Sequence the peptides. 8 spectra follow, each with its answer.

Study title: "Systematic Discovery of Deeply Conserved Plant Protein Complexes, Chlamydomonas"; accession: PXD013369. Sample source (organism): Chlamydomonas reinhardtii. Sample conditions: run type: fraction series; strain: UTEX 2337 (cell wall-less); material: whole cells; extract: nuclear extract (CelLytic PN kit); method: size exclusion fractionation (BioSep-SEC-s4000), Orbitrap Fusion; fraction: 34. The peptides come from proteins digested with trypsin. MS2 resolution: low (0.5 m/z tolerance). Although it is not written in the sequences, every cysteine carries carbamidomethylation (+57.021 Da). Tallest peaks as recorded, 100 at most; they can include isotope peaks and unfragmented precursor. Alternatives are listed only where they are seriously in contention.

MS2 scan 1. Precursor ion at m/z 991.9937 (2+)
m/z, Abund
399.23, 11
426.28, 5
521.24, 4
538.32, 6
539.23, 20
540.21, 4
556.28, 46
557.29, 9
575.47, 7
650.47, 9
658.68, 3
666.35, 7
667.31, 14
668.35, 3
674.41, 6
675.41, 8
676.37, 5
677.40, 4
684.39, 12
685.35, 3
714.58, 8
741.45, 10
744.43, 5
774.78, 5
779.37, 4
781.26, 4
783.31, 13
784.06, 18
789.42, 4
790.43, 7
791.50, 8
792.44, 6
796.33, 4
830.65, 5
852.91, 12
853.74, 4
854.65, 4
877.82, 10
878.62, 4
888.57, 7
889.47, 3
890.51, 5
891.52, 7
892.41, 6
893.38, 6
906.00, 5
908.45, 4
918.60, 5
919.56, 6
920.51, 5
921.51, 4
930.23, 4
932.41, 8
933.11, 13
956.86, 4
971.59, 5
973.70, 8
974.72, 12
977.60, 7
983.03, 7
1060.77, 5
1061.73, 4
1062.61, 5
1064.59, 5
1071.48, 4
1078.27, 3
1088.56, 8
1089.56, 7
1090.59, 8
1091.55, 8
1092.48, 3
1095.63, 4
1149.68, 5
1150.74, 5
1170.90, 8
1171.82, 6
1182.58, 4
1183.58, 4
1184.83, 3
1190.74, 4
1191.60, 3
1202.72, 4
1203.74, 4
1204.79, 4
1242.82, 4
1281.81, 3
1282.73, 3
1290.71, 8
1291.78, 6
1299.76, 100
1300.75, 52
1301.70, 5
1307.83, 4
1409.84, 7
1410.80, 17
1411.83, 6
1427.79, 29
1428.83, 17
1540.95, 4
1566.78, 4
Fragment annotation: 741.45 y7, 888.57 y8, 1088.56 y10, 1202.72 y11, 1299.76 y12, 650.47 y12(2+), 1540.95 y14, 1095.63 b10, 971.59 y9-H2O, 426.28 b4-NH3, 667.31 b6-NH3, 977.60 b9-NH3, 539.23 b5-NH3 or y5-NH3, 556.28 b5 or y5, 684.39 b6 or y6, 1410.80 y13-NH3 or b13-NH3, 1427.79 y13 or b13, 668.35 b6-NH3 M+1, 889.47 y8 M+1, 1203.74 y11 M+1, 1300.75 y12 M+1
What it could be:
#1 QEANLQPNVTFGQPPNTK, 99%
PTMs: none | Calculated mass: 1981.9858 Da | Mass error: -6.5 ppm | Order taken from the database: Q1-N4, L5-Q6, V9-T10, G12-K18

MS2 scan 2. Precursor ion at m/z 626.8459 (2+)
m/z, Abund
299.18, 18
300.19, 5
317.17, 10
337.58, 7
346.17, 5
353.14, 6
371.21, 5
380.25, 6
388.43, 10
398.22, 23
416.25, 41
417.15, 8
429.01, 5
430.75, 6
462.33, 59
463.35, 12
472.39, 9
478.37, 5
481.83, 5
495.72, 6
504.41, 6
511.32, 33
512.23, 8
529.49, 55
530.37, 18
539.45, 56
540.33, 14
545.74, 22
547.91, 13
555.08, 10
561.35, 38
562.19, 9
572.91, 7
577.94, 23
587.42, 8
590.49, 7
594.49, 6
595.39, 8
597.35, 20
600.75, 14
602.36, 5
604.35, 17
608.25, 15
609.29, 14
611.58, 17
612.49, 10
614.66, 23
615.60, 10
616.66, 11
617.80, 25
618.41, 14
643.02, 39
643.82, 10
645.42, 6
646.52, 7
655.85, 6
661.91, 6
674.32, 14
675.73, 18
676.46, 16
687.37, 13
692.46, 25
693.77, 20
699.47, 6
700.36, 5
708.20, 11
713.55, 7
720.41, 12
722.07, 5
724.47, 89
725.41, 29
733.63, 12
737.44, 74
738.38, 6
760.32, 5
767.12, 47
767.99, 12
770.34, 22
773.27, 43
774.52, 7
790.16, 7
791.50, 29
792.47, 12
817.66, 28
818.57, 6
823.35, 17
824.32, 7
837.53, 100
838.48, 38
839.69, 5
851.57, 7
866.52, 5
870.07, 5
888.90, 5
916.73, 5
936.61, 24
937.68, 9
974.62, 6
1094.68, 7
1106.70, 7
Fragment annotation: 462.33 y4, 561.35 y5, 724.47 y6, 837.53 y7, 936.61 y8, 504.41 y9(2+), 1094.68 y10, 547.91 y10(2+), 317.17 b4, 416.25 b5, 529.49 b6, 692.46 b7, 791.50 b8, 1106.70 b11, 299.18 b4-H2O, 398.22 b5-H2O, 511.32 b6-H2O, 674.32 b7-H2O, 617.80 parent-H2O(2+), 417.15 b5 M+1, 463.35 y4 M+1, 512.23 b6-H2O M+1, 530.37 b6 M+1, 562.19 y5 M+1, 725.41 y6 M+1, 792.47 b8 M+1, 838.48 y7 M+1, 937.68 y8 M+1
What it could be:
#1 SASAVIYVPFAK, 99%
PTMs: none | Calculated mass: 1251.6863 Da | Mass error: -7.2 ppm | Order taken from the database: S1-A2, P9-A11

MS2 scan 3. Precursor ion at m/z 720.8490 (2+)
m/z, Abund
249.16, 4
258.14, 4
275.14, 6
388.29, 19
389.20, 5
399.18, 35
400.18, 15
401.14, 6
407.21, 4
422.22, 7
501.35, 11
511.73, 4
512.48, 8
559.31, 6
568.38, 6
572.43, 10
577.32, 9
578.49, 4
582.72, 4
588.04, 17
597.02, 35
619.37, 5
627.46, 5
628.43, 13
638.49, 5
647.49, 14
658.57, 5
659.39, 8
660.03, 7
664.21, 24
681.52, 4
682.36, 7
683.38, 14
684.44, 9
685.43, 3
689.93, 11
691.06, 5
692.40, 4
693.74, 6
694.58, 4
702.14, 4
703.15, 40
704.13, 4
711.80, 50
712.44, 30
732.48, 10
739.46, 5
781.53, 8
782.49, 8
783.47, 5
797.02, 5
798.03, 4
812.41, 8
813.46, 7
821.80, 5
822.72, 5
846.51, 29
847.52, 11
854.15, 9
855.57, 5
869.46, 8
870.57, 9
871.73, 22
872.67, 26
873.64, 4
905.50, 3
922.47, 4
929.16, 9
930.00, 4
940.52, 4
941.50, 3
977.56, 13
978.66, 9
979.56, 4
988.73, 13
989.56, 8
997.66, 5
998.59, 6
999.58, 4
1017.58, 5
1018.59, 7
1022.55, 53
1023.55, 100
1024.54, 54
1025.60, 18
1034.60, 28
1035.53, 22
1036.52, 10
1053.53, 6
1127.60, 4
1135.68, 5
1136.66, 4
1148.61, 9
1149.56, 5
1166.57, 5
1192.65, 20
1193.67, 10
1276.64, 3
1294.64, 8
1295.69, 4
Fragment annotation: 275.14 y2, 388.29 y3, 501.35 y4, 572.43 y5, 732.48 y6, 846.51 y7, 977.56 y8, 1034.60 y9, 1135.68 y10, 568.38 y10(2+), 1192.65 y11, 597.02 y11(2+), 647.49 y12(2+), 249.16 b2, 407.21 b4, 869.46 b8, 940.52 b9, 1053.53 b10, 1166.57 b11, 1294.64 b12, 1017.58 y9-NH3, 588.04 y11-H2O(2+), 577.32 b6-H2O, 692.40 b7-NH3, 922.47 b9-H2O, 1148.61 b11-H2O, 711.80 parent-H2O(2+), 578.49 b6-H2O M+1, 847.52 y7 M+1, 978.66 y8 M+1, 1136.66 y10 M+1, 1193.67 y11 M+1, 1295.69 b12 M+1
What it could be:
#1 FTGTGMNCALLQK, 99%
PTMs: only the fixed ones | Calculated mass: 1439.6901 Da | Mass error: -4.6 ppm | Order taken from the database: none

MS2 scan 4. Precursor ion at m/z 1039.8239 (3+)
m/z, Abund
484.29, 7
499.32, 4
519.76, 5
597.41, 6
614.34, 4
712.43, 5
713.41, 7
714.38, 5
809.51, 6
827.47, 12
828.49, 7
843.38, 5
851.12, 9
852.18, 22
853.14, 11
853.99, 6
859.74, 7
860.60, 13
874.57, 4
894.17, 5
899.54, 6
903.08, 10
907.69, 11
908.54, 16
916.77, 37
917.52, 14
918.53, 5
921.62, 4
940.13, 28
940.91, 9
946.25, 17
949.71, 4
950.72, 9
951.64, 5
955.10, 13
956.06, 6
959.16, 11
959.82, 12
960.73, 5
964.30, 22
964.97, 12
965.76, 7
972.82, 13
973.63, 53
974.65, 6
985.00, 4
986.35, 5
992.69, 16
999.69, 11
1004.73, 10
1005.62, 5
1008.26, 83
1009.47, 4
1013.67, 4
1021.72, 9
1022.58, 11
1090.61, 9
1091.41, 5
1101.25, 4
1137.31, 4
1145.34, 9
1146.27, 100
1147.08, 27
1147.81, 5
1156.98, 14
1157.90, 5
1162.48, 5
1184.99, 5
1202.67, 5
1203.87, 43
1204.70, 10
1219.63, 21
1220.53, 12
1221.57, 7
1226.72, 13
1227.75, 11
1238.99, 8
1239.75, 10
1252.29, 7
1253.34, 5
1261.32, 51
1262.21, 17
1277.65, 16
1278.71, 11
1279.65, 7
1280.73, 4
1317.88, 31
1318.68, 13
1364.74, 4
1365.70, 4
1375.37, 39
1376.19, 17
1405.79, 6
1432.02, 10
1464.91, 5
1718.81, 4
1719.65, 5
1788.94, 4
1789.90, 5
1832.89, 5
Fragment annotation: 940.13 y19(2+), 1004.73 y20(2+), 1146.27 y23(2+), 1203.87 y24(2+), 1261.32 y25(2+), 1317.88 y26(2+), 1375.37 y27(2+), 1432.02 y28(2+), 955.10 y28(3+), 992.69 y29(3+), 484.29 b5, 597.41 b6, 712.43 b7, 827.47 b8, 1239.75 b12, 860.60 b17-H2O(2+), 828.49 b8 M+1
What it could be:
#1 AALLDLDDPDAEPEQSGAAAEPAQDSPAKPK, 90%
PTMs: none | Calculated mass: 3116.4786 Da | Mass error: -9.2 ppm | Order taken from the database: P9-A11, P13-K31

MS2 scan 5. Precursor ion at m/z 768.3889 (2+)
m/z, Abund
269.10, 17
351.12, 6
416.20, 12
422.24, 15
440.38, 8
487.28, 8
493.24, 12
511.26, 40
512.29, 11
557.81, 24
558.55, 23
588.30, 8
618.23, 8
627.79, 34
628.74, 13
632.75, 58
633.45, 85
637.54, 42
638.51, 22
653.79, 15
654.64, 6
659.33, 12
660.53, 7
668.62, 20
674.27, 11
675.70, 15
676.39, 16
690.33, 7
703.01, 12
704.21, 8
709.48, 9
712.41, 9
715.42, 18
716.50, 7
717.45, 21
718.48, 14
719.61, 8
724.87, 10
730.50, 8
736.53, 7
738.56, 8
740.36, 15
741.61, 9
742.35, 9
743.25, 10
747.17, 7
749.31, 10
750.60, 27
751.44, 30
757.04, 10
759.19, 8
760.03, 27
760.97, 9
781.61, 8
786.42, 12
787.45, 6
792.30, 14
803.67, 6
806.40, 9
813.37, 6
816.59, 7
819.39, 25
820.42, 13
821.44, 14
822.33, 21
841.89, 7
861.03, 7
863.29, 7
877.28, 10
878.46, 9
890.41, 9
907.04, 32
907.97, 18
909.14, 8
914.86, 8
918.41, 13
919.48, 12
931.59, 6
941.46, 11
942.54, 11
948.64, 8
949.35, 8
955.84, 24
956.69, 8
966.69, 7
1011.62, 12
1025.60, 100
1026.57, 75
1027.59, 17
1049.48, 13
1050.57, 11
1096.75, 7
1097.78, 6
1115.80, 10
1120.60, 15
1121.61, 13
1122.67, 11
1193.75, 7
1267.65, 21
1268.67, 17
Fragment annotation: 618.23 y6, 715.42 y7, 786.42 y8, 1025.60 y11, 1096.75 y12, 632.75 y14(2+), 668.62 y15(2+), 440.38 b5, 511.26 b6, 750.60 b9, 821.44 b10, 918.41 b11, 487.28 y5-H2O, 351.12 b4-H2O, 422.24 b5-H2O, 493.24 b6-H2O, 512.29 b6 M+1, 716.50 y7 M+1, 787.45 y8 M+1, 1026.57 y11 M+1, 1097.78 y12 M+1
What it could be:
#1 EAAPAAPAAAPLDAGSR, 99%
PTMs: none | Calculated mass: 1534.7740 Da | Mass error: -7.0 ppm | Order taken from the database: E1-A2, P4-A5, P7-A9, L12-R17

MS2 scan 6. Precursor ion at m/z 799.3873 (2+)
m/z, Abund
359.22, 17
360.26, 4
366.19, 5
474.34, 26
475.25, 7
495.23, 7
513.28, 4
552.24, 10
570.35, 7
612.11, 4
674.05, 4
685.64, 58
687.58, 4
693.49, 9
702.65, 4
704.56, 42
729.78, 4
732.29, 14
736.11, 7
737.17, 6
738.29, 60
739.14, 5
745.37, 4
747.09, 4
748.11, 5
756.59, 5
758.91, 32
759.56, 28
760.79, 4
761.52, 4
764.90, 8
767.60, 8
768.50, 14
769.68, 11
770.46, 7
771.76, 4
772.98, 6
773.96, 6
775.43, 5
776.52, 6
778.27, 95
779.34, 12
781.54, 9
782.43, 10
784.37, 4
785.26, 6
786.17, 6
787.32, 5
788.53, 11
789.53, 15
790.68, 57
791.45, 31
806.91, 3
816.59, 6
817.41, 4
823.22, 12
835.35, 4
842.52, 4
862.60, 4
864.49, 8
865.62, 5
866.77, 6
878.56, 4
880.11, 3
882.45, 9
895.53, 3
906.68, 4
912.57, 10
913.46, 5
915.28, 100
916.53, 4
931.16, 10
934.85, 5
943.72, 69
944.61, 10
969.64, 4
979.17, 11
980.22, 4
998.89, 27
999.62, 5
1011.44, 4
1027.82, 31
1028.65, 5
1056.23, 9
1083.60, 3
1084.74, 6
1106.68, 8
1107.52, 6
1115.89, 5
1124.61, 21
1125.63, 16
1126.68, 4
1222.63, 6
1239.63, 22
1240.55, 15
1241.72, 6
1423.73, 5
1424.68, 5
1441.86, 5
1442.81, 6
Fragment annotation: 359.22 y3, 474.34 y4, 1083.60 y10, 1441.86 y13, 784.37 b7, 912.57 b8, 1124.61 b10, 1239.63 b11, 1424.68 y13-NH3, 895.53 b8-NH3, 1106.68 b10-H2O, 1222.63 b11-NH3, 790.68 parent-H2O(2+), 360.26 y3 M+1, 475.25 y4 M+1, 913.46 b8 M+1, 1125.63 b10 M+1, 1240.55 b11 M+1, 1442.81 y13 M+1
What it could be:
#1 RPTCPTAQPDDLAR, 90%
PTMs: only the fixed ones | Calculated mass: 1596.7678 Da | Mass error: -4.9 ppm | Order taken from the database: P2-C4, P5-A7, P9-D10, L12-R14

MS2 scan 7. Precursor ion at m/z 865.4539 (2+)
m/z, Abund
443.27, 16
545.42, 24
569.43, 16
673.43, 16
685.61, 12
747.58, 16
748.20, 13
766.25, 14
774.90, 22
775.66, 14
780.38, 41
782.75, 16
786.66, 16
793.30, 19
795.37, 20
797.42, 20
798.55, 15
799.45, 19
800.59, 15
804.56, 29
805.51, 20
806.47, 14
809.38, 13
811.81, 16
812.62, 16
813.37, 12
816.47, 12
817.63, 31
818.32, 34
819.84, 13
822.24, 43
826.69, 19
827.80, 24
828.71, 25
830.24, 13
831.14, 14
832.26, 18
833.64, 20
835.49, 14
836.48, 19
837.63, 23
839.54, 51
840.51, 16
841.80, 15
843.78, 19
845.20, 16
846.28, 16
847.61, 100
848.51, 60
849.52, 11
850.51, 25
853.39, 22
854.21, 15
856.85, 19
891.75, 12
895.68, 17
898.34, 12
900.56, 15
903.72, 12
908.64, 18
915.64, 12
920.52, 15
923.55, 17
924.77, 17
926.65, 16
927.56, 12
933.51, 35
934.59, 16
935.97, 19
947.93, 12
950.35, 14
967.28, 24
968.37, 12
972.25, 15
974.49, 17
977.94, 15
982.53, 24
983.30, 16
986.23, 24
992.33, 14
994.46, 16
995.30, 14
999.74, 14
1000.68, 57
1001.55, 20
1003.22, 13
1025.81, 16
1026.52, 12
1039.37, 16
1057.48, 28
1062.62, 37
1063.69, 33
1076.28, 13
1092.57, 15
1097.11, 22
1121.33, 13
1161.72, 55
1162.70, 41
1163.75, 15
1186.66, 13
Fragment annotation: 545.42 y5, 673.43 y6, 804.56 y7, 933.51 y8, 1062.62 y9, 1161.72 y10, 569.43 b5, 926.65 b8, 934.59 y8 M+1, 1162.70 y10 M+1
What it could be:
#1 LLDQVVEEMQGDLIK, 99%
PTMs: none | Calculated mass: 1728.8968 Da | Mass error: -2.0 ppm | Order taken from the database: L1-V5, G11-K15

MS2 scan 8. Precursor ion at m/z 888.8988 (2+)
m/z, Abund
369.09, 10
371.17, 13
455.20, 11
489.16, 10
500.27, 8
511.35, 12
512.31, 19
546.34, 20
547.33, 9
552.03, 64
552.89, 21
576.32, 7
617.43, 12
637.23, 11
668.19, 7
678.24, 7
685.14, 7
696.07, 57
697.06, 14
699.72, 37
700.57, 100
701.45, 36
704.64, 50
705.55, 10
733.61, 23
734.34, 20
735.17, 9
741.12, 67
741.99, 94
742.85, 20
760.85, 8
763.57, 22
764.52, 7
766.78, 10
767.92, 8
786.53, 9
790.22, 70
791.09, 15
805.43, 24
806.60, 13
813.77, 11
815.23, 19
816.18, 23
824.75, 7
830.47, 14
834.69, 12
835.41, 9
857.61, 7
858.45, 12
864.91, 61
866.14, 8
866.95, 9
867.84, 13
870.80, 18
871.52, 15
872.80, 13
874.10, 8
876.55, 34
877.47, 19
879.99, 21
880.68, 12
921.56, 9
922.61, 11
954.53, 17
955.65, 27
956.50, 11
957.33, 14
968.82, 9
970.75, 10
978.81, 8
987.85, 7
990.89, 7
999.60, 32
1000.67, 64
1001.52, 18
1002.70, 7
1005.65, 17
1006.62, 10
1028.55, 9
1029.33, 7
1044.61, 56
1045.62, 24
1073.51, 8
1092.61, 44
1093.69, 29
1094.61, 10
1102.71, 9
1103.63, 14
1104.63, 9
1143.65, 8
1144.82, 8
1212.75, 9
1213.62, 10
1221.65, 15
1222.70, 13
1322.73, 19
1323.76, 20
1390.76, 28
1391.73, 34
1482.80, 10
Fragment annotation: 489.16 y3, 546.34 y4, 617.43 y5, 704.64 y6, 805.43 y7, 876.55 y8, 1005.65 y9, 1092.61 y10, 1221.65 y11, 1322.73 y12, 1482.80 y13, 741.99 y13(2+), 455.20 b3, 685.14 b5, 1073.51 b9, 954.53 b8-H2O, 1213.62 b11-H2O, 879.99 parent-H2O(2+), 547.33 y4 M+1, 705.55 y6 M+1, 806.60 y7 M+1, 877.47 y8 M+1, 1006.62 y9 M+1, 1093.69 y10 M+1, 1222.70 y11 M+1
What it could be:
#1 FFCTESEATSAGWRK, 99%
PTMs: only the fixed ones | Calculated mass: 1775.7937 Da | Mass error: -6.0 ppm | Order taken from the database: W13-K15